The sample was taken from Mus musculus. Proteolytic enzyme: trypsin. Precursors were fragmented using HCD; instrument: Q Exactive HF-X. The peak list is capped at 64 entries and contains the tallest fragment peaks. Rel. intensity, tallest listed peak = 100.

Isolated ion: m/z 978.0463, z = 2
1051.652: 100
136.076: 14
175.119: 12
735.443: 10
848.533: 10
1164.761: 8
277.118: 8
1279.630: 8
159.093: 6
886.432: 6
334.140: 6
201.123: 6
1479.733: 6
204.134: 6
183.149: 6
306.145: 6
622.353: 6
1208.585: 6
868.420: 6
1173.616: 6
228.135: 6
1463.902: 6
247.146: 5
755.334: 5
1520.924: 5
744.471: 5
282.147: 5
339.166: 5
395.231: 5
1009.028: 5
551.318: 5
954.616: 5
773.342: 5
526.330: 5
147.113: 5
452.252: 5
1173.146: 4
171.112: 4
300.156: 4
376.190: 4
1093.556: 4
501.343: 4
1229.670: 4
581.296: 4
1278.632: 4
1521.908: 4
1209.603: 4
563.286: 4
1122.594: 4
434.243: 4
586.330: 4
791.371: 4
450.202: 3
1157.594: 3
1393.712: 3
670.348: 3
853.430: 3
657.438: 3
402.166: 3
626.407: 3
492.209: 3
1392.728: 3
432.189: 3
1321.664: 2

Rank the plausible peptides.
SAFEGPTTLPPISGVALLGK, confident, 99%

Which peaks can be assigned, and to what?
147.113: y1, 204.134: y2, 228.135: internal-GVA, 282.147: internal-PTT-H2O, 300.156: internal-PTT, 306.145: b3, 334.140: internal-FEG, 395.231: internal-PPIS, 452.252: internal-PPISG, 492.209: b5, 501.343: y5, 526.330: y11²⁺, 551.318: internal-PPISGV, 657.438: y7, 744.471: y8, 773.342: b8-H2O, 791.371: b8, 886.432: b9-H2O, 954.616: y10, 1051.652: y11, 1164.761: y12, 1463.902: y15, 1520.924: y16

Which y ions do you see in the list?
y1, y2, y5, y7, y8, y10, y11, y12, y15 and y16.

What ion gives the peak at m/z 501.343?
The ion at m/z 501.343 is y5, corresponding to the last 5 residues (ALLGK), charge 1+.